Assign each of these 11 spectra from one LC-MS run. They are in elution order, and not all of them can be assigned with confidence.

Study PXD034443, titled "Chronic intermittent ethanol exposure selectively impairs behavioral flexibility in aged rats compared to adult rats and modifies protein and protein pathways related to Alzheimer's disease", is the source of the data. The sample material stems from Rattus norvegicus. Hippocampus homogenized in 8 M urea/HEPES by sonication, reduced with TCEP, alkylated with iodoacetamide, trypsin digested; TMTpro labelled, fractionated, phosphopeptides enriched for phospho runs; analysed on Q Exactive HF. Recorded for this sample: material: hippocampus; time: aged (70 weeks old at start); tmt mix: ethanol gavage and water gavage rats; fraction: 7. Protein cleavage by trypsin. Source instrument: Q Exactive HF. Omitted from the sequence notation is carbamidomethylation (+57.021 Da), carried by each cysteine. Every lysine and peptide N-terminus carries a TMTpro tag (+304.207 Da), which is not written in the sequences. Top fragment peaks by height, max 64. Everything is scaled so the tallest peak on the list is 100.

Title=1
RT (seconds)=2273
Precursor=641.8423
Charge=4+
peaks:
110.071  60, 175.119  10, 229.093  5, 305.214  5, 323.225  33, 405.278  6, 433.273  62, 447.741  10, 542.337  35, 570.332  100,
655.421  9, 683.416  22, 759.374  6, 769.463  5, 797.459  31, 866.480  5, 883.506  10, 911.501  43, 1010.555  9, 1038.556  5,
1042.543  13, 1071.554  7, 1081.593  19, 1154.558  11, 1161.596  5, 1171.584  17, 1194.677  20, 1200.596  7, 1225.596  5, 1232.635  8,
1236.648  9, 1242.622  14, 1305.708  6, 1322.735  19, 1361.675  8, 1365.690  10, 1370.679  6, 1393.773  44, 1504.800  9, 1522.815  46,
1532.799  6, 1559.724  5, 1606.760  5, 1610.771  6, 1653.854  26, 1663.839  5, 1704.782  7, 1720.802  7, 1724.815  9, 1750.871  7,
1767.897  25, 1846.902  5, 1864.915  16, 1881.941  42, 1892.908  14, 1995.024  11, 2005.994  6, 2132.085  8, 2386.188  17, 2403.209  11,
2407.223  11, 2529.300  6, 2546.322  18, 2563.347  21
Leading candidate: no confident match

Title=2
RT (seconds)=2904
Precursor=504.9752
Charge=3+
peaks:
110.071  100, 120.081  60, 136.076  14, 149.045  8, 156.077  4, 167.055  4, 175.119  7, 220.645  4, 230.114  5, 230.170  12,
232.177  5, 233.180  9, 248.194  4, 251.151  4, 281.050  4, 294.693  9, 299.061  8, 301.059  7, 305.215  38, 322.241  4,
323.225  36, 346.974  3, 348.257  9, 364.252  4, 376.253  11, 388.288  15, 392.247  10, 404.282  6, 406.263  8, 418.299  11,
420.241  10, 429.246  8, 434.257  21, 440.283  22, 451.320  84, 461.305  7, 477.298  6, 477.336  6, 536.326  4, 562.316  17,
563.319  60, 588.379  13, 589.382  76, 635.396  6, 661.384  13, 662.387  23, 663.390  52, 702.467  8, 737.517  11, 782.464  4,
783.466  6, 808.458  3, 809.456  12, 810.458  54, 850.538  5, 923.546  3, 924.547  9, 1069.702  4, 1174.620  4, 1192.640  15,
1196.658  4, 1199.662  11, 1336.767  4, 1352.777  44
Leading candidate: no reliable match

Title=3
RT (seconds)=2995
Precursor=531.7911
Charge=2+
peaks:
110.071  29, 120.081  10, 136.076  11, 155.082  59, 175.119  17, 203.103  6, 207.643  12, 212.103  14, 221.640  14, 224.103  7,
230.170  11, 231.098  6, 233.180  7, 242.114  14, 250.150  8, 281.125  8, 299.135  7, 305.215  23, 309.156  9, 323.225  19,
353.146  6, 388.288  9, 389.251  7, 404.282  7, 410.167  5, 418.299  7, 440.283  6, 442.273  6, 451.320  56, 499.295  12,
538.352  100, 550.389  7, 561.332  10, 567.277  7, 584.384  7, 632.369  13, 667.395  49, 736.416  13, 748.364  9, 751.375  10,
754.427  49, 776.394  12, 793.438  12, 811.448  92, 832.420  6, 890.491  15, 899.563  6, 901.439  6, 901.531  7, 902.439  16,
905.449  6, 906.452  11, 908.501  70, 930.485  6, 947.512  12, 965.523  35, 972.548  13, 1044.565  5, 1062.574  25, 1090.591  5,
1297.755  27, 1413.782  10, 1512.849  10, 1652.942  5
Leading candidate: unknown

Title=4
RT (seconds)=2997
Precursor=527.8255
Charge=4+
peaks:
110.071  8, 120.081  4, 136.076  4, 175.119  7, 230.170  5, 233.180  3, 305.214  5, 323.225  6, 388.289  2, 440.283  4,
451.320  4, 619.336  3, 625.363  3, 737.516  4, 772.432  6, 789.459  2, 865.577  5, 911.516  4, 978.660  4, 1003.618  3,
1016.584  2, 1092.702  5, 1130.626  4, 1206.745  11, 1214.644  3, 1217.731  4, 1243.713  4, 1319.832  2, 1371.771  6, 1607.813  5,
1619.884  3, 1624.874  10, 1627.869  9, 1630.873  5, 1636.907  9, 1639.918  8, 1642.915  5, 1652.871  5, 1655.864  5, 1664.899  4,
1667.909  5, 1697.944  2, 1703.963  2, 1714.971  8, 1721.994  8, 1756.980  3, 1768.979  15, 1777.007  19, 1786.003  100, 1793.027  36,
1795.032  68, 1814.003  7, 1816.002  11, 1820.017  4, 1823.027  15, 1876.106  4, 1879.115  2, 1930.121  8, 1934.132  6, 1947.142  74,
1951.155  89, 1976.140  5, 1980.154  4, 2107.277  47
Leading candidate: unassigned

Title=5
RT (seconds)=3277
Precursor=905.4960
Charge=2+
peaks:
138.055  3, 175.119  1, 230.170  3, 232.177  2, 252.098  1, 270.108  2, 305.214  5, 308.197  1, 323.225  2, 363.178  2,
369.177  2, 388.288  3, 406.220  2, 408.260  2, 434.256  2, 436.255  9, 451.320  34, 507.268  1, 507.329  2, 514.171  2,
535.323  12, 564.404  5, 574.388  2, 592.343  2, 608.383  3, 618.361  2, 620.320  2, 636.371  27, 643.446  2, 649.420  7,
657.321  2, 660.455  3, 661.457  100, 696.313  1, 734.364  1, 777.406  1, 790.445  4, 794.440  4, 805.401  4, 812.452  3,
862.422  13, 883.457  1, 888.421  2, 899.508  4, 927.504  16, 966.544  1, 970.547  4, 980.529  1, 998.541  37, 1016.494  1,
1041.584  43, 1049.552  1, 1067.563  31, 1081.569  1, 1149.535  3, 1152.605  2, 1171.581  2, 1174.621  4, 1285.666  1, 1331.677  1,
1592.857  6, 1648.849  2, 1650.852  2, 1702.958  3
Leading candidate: EGQCCPLPLK
How sure: 35%
Peak assignments: y1 451.32; y2 564.40; y3 661.46; b1 434.26; b7 1149.54; y3-H2O 643.45; y7-NH3 1174.62; internal-PLP 308.20; intact tag 305.21

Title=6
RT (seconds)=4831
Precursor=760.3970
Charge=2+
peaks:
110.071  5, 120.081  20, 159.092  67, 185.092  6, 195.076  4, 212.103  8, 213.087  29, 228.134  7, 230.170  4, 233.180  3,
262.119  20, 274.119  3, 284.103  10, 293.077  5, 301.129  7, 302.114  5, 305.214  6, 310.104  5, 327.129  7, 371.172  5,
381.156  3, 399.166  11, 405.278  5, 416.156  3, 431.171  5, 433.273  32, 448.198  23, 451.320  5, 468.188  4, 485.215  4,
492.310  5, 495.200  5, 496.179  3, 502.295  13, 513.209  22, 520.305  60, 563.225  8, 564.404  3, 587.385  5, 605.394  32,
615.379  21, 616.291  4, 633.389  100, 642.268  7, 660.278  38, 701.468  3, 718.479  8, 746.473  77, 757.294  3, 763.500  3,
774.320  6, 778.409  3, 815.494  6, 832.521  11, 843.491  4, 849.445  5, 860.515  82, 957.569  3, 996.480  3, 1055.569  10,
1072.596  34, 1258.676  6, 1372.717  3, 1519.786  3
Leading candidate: unassigned

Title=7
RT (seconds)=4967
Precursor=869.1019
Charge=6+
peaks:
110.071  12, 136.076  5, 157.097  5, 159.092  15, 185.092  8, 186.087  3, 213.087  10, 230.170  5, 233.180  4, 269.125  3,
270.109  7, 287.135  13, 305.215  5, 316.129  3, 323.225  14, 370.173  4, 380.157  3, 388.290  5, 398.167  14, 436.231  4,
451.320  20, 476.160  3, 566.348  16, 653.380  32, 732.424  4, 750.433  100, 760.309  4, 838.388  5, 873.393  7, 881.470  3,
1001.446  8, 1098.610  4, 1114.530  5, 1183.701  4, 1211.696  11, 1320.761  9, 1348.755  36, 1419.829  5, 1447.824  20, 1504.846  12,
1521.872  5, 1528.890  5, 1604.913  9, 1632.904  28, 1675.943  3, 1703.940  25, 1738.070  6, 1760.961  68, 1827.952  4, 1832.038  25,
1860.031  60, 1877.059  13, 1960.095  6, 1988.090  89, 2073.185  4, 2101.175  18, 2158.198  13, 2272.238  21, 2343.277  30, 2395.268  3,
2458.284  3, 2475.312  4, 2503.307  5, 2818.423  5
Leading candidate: none found

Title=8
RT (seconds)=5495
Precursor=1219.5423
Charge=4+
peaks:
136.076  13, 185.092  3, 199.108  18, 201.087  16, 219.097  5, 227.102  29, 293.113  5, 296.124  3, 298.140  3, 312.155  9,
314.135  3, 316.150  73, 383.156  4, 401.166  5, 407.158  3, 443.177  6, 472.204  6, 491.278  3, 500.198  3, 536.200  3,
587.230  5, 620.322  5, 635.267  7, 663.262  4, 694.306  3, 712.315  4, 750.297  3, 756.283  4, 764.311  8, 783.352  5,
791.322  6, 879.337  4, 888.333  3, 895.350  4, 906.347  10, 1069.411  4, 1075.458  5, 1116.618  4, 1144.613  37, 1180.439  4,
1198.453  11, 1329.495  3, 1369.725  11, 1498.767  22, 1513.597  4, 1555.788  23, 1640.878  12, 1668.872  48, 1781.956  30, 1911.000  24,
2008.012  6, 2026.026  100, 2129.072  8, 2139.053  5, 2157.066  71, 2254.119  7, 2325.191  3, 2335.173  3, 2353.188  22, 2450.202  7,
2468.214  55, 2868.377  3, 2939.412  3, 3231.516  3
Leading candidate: no peptide assigned

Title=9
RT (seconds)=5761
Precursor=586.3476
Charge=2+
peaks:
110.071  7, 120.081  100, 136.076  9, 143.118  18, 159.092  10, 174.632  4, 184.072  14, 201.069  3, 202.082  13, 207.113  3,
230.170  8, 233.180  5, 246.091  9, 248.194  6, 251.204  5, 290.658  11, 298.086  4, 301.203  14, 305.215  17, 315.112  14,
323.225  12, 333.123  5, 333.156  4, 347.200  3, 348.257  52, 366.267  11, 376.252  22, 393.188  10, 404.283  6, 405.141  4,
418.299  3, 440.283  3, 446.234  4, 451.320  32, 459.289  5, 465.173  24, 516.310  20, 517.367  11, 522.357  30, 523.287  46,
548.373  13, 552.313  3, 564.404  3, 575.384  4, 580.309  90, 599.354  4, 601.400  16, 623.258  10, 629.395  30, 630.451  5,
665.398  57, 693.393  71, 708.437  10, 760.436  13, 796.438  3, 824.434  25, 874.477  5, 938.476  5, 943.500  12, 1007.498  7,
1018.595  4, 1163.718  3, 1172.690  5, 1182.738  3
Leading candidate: no confident match

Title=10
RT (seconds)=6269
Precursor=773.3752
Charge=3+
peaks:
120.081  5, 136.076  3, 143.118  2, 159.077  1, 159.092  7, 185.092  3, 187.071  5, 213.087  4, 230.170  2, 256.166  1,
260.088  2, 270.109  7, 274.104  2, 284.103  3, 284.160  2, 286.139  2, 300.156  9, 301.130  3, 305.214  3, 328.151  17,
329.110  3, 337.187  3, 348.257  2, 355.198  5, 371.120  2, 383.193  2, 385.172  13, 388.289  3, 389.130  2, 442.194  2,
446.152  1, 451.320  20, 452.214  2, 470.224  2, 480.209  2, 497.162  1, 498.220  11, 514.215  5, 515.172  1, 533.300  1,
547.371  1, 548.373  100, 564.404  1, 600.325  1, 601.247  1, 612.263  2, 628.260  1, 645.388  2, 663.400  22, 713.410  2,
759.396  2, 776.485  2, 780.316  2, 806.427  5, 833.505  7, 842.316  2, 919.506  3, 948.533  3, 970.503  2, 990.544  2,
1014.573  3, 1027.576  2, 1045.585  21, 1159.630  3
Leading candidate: no reliable match

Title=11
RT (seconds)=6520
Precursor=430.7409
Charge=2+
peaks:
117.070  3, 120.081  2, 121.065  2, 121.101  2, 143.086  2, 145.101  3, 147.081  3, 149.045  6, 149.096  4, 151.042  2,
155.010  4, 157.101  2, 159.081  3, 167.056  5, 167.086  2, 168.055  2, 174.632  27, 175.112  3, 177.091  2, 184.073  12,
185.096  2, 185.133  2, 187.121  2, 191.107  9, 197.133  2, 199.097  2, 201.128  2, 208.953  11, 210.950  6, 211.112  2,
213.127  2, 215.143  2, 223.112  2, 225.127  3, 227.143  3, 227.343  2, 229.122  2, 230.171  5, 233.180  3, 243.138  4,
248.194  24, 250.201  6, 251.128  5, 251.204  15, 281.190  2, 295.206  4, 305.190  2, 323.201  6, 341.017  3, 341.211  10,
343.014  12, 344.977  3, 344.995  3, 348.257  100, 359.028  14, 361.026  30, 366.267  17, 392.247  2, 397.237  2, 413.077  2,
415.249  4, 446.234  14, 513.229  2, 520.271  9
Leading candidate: unidentified